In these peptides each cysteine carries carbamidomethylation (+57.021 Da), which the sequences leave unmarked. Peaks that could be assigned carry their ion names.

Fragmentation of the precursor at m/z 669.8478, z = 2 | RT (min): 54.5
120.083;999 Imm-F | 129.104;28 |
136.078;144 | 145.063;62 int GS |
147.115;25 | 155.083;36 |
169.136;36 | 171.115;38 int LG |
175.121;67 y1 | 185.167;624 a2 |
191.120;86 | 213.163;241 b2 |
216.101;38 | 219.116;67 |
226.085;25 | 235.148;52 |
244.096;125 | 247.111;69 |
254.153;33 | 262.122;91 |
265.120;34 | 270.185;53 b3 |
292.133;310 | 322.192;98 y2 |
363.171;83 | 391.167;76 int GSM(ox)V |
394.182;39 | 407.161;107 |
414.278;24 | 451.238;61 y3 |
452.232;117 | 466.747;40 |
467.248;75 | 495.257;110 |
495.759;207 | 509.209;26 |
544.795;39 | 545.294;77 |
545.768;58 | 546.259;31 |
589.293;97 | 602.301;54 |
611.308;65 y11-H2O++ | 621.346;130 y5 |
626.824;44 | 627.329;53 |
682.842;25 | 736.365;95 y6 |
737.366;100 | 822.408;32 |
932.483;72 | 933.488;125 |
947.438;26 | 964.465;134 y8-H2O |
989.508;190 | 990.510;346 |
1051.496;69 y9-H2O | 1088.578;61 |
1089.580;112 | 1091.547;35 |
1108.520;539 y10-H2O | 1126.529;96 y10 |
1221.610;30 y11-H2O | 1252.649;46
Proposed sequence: VLGSM(ox)VDGIEFR, leaning, 75%
Neutral mass: 1337.681 Da

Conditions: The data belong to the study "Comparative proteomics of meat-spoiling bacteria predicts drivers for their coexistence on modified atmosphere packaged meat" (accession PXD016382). Conditions of this sample: material: bacterial cells; medium: meat simulation medium; time: exponential growth phase. The proteins were cleaved with trypsin. Fragmentation was carried out by HCD, with Q Exactive HF-X as the instrument.